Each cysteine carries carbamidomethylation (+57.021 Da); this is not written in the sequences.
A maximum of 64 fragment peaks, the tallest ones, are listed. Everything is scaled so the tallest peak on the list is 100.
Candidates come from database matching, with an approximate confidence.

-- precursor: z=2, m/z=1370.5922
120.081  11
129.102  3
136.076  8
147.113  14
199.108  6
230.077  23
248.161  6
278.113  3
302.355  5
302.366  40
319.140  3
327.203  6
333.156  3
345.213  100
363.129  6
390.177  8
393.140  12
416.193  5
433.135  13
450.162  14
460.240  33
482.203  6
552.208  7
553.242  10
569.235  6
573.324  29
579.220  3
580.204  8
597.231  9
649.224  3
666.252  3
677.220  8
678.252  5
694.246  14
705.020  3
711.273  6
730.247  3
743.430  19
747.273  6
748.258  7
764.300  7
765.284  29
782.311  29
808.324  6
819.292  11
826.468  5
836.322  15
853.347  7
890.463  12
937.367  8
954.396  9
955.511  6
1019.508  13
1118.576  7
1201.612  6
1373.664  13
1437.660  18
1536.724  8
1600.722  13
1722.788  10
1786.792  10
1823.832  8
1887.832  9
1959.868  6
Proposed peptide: DNYGFNAATGEYGDM[+15.9949]VEM[+15.9949]GILDPTK
Confidence in the match: 99%
Mods: oxidation on M15 and oxidation on M18; Elemental formula: C117H174N28O44S2; Calculated monoisotopic mass: 2739.1680 Da; Matched intensity: 82%; Backbone bonds with an ion: 19 of 24; Precursor neutral mass: 2739.170 Da; Stretches of unproven order: D1-N2, G10-E11, G13-M15, G19-I20
Peaks accounted for: 345.213 is y3, 460.240 is y4, 765.284 is b7-NH3, 573.324 is y5, 782.311 is b7, 230.077 is b2, 743.430 is y7, 1437.660 is y13, 836.322 is b8-NH3, 694.246 is b6-NH3, 147.113 is y1, 450.162 is b4, 1373.664 is y13-CH4SO, 1019.508 is y9, 433.135 is b4-NH3, 1600.722 is y14, 393.140 is b3, 890.463 is y8, 120.081 is immonium F, 1722.788 is y16-CH4SO, 1786.792 is y16, 597.231 is b5, 1887.832 is y17, 954.396 is b9, 937.367 is b9-NH3, 580.204 is b5-NH3, 136.076 is immonium Y, 390.177 is GFNA internal, 1823.832 is y17-CH4SO, 1536.724 is y14-CH4SO, 764.300 is b7-H2O, 853.347 is b8, 1118.576 is y10, 482.203 is NYGF internal, 711.273 is b6, 199.108 is PT internal, 248.161 is y2, 1201.612 is y11-CH4SO, 569.235 is a5, 327.203 is y3-H2O, 955.511 is y9-CH4SO, 826.468 is y8-CH4SO, 333.156 is FNA internal, 579.220 is b5-H2O, 129.102 is y1-H2O, 278.113 is NY internal, 319.140 is GFN internal

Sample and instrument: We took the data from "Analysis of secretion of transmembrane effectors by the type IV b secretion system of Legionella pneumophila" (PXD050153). The sample was obtained from Legionella pneumophila. Digest: trypsin. Fragmentation by HCD; spectra measured on Q Exactive.